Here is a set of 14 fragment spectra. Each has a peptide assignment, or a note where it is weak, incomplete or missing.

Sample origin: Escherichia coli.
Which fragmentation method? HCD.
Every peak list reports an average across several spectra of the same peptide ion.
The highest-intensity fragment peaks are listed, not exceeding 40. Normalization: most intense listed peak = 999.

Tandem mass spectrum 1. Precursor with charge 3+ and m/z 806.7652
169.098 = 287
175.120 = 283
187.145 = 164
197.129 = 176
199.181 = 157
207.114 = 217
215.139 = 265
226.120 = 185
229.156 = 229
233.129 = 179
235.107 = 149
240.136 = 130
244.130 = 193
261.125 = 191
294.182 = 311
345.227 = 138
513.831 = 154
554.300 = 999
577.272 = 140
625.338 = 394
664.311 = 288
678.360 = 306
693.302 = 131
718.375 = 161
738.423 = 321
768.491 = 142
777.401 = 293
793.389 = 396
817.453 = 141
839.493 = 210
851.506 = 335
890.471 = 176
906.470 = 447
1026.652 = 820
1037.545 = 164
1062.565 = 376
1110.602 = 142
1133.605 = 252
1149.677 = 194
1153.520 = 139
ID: LREAAQAVGVDLSAFILSAAMER
Estimated confidence: 90%
Residues whose order the peaks leave open: L1-V8, G9-D11, L12-A14, A19-E22
Peaks accounted for:
mz,ion
175.120,y1
577.272,y5
664.311,y6
777.401,y7
839.493,b8
890.471,y8
1037.545,y9
1110.602,b11

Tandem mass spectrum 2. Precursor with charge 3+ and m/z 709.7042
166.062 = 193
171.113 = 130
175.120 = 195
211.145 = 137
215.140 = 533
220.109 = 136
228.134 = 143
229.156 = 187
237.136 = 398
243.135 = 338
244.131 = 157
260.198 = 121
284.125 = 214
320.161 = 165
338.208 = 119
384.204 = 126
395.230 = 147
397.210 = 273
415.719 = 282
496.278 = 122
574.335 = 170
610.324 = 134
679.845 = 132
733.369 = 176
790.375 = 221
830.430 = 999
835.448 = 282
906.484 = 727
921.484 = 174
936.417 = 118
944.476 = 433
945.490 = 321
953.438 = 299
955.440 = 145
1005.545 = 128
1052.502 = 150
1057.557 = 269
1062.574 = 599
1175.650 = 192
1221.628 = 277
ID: VHF[Deamidated]ISALHGSGVGNLFESVR
Estimated confidence: 90%
Protein: GTPase Der (der, P0A6P5)
Residues whose order the peaks leave open: V1-H2, F3-L7, G9-V12, G13-V19
Peaks accounted for:
mz,ion
175.120,y1
237.136,b2
244.131,internal SGV
679.845,y13(2+)
906.484,b8
921.484,y8
945.490,b9-H2O
1221.628,y12

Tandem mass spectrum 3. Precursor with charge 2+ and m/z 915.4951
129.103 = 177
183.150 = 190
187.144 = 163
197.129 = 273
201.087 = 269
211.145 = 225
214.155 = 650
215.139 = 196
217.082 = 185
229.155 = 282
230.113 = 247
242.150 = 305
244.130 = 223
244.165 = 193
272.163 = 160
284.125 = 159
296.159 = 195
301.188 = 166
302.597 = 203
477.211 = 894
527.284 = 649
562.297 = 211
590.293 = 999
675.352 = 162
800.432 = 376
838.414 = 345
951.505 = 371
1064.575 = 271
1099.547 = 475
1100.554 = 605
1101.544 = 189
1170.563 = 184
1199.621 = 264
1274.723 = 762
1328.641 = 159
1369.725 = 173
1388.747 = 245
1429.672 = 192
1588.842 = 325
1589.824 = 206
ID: QIAENPILLYMKGS[Formyl]PK
Estimated confidence: 50%
Close rivals: QIAENPILLYMK[Formyl]GSPK, probability 40%; QIAENPILLYMKGSPK[Formyl], probability 5%
Positional isomers that this scan does not fully resolve.
Protein: Glutaredoxin 4 (grxD, P0AC69)
Peaks accounted for, taking the likeliest candidate:
mz,ion
129.103,y1-H2O
214.155,a2
242.150,b2
244.165,y2
296.159,b3-NH3
527.284,y5-NH3
675.352,y6
838.414,y7
951.505,y8
1064.575,y9
1274.723,y11
1388.747,y12
1588.842,y14
1589.824,y14 iso1

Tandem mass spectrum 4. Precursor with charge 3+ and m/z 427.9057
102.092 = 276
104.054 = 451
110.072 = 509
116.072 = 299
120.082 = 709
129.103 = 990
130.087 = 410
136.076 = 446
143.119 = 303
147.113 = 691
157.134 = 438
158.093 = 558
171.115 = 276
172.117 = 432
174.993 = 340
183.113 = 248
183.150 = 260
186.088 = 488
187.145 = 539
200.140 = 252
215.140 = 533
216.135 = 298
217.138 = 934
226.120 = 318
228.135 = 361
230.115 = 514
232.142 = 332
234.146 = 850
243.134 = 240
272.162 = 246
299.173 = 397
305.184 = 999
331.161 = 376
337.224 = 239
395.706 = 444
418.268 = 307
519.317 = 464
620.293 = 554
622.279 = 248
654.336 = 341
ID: INALETVTIASK + a sodium ion in place of a proton (+21.982 Da) (site open)
Estimated confidence: 99%
Protein: Large ribosomal subunit protein bL9 (rplI, P0A7R1)
Peaks accounted for:
mz,ion
129.103,y1-H2O
130.087,y1-NH3
147.113,y1
200.140,a2
216.135,y2-H2O
228.135,b2
234.146,y2
272.162,internal IAS
299.173,b3
305.184,y3
418.268,y4
519.317,y5

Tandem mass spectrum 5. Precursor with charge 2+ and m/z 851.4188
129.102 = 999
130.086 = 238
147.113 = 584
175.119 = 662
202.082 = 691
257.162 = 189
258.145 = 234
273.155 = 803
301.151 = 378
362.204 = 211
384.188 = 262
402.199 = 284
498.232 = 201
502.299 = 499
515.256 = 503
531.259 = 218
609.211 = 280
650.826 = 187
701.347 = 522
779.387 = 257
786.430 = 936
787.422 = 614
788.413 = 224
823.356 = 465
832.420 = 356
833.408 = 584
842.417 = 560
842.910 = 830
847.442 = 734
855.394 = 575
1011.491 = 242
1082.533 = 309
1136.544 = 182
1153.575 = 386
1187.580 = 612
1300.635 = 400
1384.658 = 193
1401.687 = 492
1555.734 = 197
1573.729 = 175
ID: SGGVTFAARPQDH[Oxidation]SQK
Estimated confidence: 99%
Protein: Large ribosomal subunit protein uL4 (rplD, P60723)
Residues whose order the peaks leave open: S1-G2, P10-D12, S14-Q15
Peaks accounted for:
mz,ion
129.102,y1-H2O
130.086,y1-NH3
147.113,y1
202.082,b3
257.162,y2-H2O
258.145,y2-NH3
273.155,a4
301.151,b4
362.204,y3
384.188,b5-H2O
402.199,b5
498.232,y4-NH3
515.256,y4
531.259,b6-H2O
650.826,y11(2+)
701.347,y12(2+)
779.387,y14(2+)
842.417,precursor-H2O(2+)
842.910,precursor-NH3(2+)
847.442,b9
855.394,y7
1011.491,y8
1082.533,y9
1136.544,y10-NH3
1153.575,y10
1187.580,b12
1300.635,y11
1384.658,y12-NH3
1401.687,y12
1555.734,b15

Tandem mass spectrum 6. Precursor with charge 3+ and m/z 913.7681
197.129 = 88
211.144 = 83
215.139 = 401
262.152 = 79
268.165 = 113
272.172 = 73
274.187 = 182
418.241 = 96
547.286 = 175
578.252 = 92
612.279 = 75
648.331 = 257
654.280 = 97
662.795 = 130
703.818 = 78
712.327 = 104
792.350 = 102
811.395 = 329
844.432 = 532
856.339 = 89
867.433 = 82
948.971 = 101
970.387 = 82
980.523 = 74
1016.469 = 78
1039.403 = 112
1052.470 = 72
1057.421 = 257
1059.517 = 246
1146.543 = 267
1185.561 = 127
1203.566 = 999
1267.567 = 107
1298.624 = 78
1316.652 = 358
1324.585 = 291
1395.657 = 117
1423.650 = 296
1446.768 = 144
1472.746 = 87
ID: YRYEEDNSPLGVIGSFTYTEK[Formyl]SR
Estimated confidence: 99%
Protein: Outer membrane protein X (ompX, P0A917)
Residues whose order the peaks leave open: Y1-E4, E5-D6, P9-L10, F16-T17, S22-R23
Peaks accounted for:
mz,ion
211.144,internal PL
262.152,y2
268.165,internal PLG
418.241,y3
547.286,y4
578.252,internal RYEE
612.279,b4
648.331,y5
654.280,b11-NH3(2+)
662.795,b11(2+)
703.818,b12-NH3(2+)
712.327,b12(2+)
811.395,y6
856.339,b6
970.387,b7
1039.403,b8-H2O
1057.421,b8
1059.517,y8
1146.543,y9
1185.561,y10-H2O
1203.566,y10
1267.567,b10
1316.652,y11
1324.585,b11
1395.657,a12
1423.650,b12
1472.746,y13

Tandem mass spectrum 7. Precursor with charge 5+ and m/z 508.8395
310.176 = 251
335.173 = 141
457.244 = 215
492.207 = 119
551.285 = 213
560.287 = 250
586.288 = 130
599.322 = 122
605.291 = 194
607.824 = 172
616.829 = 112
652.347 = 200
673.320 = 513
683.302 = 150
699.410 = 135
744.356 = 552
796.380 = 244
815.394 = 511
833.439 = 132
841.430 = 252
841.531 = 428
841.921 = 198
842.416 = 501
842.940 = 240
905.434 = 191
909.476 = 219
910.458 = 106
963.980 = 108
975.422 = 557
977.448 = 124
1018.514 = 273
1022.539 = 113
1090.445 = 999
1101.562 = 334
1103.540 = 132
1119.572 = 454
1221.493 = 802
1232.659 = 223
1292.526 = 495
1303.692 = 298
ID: AAGYELGKDITLAM[Oxidation]DC[Carbamidomethyl]AASEFYK
Estimated confidence: 99%
Protein: Enolase (eno, P0A6P9)
Residues whose order the peaks leave open: A1-E5, G7-D9, Y22-K23
Peaks accounted for:
mz,ion
310.176,y2
457.244,y3
492.207,b5
551.285,b11-H2O(2+)
560.287,b11(2+)
586.288,y4
605.291,b6
607.824,b12-H2O(2+)
616.829,b12(2+)
652.347,b13(2+)
673.320,y5
744.356,y6
815.394,y7
905.434,b9
975.422,y8
1018.514,b10
1090.445,y9
1101.562,b11-H2O
1119.572,b11
1232.659,b12
1303.692,b13

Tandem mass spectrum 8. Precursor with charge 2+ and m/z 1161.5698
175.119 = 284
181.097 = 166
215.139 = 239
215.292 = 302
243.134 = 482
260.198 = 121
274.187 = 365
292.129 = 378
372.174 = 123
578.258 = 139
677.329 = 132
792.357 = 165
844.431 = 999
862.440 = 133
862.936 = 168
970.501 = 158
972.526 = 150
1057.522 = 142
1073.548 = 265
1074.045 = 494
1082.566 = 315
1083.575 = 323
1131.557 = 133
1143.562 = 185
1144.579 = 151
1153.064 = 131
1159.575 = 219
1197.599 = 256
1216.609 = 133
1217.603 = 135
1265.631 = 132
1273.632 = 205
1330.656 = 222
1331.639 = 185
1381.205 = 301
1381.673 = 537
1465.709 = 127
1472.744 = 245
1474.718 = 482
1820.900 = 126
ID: LEEIQEC[Propionamide]HLVSGDFDYLLK
Estimated confidence: 90%
Protein: Leucine-responsive regulatory protein (lrp, P0ACJ0)
Residues whose order the peaks leave open: L1-E2, I4-V10, G12-L17, L18-K19
Peaks accounted for:
mz,ion
215.139,a2
243.134,b2
260.198,y2
372.174,b3
970.501,y8
1057.522,y9
1153.064,precursor-NH3(2+)
1265.631,b10
1820.900,y15-NH3

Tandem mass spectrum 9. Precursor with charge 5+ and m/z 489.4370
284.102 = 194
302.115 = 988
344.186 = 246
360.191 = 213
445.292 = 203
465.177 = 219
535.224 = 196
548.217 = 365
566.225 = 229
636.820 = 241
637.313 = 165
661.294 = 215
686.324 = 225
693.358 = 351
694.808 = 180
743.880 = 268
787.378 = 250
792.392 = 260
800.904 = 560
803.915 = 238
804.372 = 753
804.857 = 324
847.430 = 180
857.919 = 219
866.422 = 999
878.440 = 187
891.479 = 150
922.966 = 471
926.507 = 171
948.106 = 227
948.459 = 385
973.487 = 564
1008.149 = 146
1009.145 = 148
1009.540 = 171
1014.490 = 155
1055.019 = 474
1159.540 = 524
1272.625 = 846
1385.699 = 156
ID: DWYTLM[Oxidation]NTIINGSASEADAARK
Estimated confidence: 60%
Peaks accounted for:
mz,ion
284.102,b2-H2O
302.115,b2
445.292,y4
465.177,b3
548.217,b4-H2O
566.225,b4
636.820,y13-NH3(2+)
637.313,y13-NH3(2+) iso1
661.294,b5-H2O
693.358,y14-NH3(2+)
743.880,y15-NH3(2+)
800.904,y16-NH3(2+)
847.430,y8
1159.540,y12-NH3
1272.625,y13-NH3
1385.699,y14-NH3

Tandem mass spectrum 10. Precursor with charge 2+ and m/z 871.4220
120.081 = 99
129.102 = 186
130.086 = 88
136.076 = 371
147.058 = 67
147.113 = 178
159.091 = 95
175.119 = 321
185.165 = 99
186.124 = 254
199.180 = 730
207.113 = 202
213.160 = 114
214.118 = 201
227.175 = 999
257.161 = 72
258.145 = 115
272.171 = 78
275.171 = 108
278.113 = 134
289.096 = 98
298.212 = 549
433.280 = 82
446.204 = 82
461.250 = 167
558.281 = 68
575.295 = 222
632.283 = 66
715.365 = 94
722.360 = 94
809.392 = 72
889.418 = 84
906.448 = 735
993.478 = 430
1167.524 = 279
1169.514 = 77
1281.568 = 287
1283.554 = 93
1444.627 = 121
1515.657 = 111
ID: LLAYNC[Propionamide]SPSFNWQK
Estimated confidence: 99%
Protein: Isocitrate lyase (aceA, P0A9G6)
Residues whose order the peaks leave open: Y4-C6
Peaks accounted for:
mz,ion
120.081,F immonium
129.102,y1-H2O
130.086,y1-NH3
136.076,Y immonium
147.113,y1
159.091,W immonium
199.180,a2
227.175,b2
257.161,y2-H2O
258.145,y2-NH3
275.171,y2
278.113,internal YN
289.096,internal NC[Propionamide]
298.212,b3
446.204,internal PSFN
461.250,y3
575.295,y4
632.283,y10-H2O(2+)
722.360,y5
809.392,y6
889.418,y7-NH3
906.448,y7
993.478,y8
1444.627,y11
1515.657,y12

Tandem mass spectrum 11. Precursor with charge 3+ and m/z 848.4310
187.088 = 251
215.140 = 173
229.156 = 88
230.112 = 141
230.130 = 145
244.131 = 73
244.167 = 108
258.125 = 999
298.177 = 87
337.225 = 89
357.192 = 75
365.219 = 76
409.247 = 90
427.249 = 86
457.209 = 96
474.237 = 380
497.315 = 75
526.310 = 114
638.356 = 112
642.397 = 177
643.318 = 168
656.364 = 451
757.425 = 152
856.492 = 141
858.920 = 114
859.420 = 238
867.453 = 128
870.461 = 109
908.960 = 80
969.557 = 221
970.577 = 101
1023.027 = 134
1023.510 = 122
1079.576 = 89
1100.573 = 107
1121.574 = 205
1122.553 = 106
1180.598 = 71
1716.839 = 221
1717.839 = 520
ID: AWVPVTQVPNC[Sulfo]WLLVDGVNKPK
Estimated confidence: 90%
Protein: Xaa-Pro dipeptidase (pepQ, P21165)
Residues whose order the peaks leave open: A1-W2, P4-L14, G17-K20, P21-K22
Peaks accounted for:
mz,ion
230.130,a2
244.167,y2
258.125,b2
298.177,internal PVT
357.192,b3
642.397,y6
757.425,y7
856.492,y8

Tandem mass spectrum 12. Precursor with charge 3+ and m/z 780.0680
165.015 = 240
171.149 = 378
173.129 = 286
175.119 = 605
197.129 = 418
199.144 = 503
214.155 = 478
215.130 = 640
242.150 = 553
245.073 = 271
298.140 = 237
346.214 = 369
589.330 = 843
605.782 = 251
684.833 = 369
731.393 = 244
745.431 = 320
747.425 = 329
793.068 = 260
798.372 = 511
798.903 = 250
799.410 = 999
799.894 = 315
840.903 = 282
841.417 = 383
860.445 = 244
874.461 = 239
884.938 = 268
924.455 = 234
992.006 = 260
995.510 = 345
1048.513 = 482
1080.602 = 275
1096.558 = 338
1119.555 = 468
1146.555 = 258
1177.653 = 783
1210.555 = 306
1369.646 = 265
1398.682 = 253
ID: QLLDEVQSIC[Dioxidation]PPHVTIMQVR
Estimated confidence: 90%
Protein: UTP--glucose-1-phosphate uridylyltransferase (galU, P0AEP3)
Residues whose order the peaks leave open: Q1-L2, L3-C10, P12-V14, T15-V19
Peaks accounted for:
mz,ion
175.119,y1
214.155,a2
242.150,b2
589.330,y10(2+)
747.425,y6
1080.602,y9
1096.558,y19-H2O(2+)
1177.653,y10

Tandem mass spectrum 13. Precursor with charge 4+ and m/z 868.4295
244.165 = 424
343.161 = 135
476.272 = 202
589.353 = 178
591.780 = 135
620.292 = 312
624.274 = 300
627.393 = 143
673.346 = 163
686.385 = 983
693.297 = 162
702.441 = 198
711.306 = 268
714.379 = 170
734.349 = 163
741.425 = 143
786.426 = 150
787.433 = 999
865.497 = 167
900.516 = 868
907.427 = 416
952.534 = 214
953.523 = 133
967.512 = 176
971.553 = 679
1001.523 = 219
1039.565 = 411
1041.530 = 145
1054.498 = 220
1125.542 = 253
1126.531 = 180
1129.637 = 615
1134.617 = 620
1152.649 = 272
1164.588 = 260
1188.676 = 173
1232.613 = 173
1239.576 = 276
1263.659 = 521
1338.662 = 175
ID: GGLNLTNEELAQTFTEWNNGELSSYLIDITK
Estimated confidence: 90%
Residues whose order the peaks leave open: G1-L10, A11-E21, D28-K31
Peaks accounted for:
mz,ion
476.272,y4
589.353,y5
702.441,y6
865.497,y7
952.534,y8
953.523,y8 iso1
1039.565,y9
1041.530,b10
1134.617,y10-H2O
1152.649,y10
1263.659,y11-H2O

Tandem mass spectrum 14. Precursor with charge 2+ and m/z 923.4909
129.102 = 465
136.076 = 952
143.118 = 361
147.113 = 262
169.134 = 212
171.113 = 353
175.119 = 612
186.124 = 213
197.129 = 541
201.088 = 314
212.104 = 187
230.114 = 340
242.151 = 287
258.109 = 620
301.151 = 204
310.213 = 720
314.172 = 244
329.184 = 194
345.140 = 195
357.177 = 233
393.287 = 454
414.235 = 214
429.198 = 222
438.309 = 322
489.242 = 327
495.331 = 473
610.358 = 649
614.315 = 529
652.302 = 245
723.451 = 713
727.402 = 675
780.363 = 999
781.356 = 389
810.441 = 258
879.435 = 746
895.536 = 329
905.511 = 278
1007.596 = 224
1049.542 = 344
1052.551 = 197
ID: ADAVLH[Oxidation]DTPNILYFIK
Estimated confidence: 90%
Protein: Glutamine-binding periplasmic protein (glnH, P0AEQ3)
Residues whose order the peaks leave open: A1-A3, L5-T8, P9-I15
Peaks accounted for:
mz,ion
129.102,y1-H2O
136.076,Y immonium
147.113,y1
230.114,a3
258.109,b3
329.184,a4
357.177,b4
879.435,y15-NH3(2+)
1007.596,y8